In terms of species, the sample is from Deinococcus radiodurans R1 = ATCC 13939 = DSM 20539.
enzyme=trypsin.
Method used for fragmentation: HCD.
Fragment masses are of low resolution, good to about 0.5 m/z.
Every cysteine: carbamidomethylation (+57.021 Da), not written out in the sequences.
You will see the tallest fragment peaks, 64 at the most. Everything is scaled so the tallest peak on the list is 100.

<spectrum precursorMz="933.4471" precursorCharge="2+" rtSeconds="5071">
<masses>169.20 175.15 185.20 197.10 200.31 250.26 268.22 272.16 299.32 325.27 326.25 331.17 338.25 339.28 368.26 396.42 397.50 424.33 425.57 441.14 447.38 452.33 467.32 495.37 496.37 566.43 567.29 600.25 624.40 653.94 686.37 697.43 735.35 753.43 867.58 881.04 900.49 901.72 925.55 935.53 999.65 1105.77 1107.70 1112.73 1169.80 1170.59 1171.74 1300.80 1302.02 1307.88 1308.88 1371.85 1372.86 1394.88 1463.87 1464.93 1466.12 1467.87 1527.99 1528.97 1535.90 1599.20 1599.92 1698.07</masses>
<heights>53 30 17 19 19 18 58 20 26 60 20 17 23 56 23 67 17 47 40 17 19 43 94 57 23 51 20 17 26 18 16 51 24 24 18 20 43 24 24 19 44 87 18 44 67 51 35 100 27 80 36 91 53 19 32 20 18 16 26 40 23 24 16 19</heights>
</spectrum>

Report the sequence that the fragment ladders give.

In neutral form, the 2+ precursor at m/z 933.4471 has a mass of 1864.880 Da.

y fragments, read from the C-terminus, starting with one water and one proton (19.018):
y1 175.15: +156.13 = R
y2 338.25: +163.10 = Y
y3 452.33: +114.08 = N
y5 624.40: +172.07 = possibly A + T, or D + G
y6 753.43: +129.03 = E
y7 900.49: +147.06 = a mass that would fit F, or M(+15.99)
y8 999.65: +99.16 = V
y9 1112.73: +113.08 = L/I
y10 1169.80: +57.07 = G
y11 1300.80: +131.00 = M
y12 1371.85: +71.05 = A
y(n) 1527.99: +156.14 = possibly R, or G + V
y(n) 1698.07: +170.08 = possibly A + V, or G + L/I
Last y -> MH+ (whole peptide): 167.82 = possibly A + P

Reading from the N-terminal end, the b series starts at a proton (1.007):
b2 169.20: +168.19 = possibly A + P
b3 268.22: +99.02 = V
b4 339.28: +71.06 = A
b5 396.42: +57.14 = G
b6 495.37: +98.95 = V
b7 566.43: +71.06 = A
b8 697.43: +131.00 = M
b10 867.58: +170.15 = possibly A + V, or G + L/I
b(n) 1528.97: +661.39 = an unresolved gap
The last b ion falls 318.91 short of MH+ minus water, which corresponds to possibly R + Y

What the steps support is (168.19 Da)VAGVAMGLV(147.06 Da)E(172.07 Da)NYR; they leave the rest open. Mass does not tell L from I, so L stands for either.

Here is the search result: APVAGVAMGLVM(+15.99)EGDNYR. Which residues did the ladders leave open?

The gap of 168.19 is AP, calculated 168.090.
The gap of 147.06 is M(+15.99), calculated 147.035.
The gap of 172.07 is GD, calculated 172.048.
The whole peptide comes to 1864.881 Da, against 1864.880 measured.

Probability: 99%
Peak annotations:
* 1300.80 = y11
* 1371.85 = y12
* 396.42 = b5
* 1169.80 = y10
* 268.22 = b3
* 495.37 = b6
* 339.28 = b4
* 169.20 = b2
* 1372.86 = y12 isotope
* 566.43 = b7
* 697.43 = b8
* 1112.73 = y9
* 999.65 = y8
* 900.49 = y7
* 452.33 = y3
* 1528.97 = b16
* 175.15 = y1
* 624.40 = y5
* 1527.99 = y14
* 735.35 = y6-H2O
* 753.43 = y6
* 496.37 = b6 isotope
* 368.26 = a5
* 338.25 = y2
* 1698.07 = y16
* 250.26 = b3-H2O
* 867.58 = b10
* 397.50 = b5 isotope
* 686.37 = y12 2+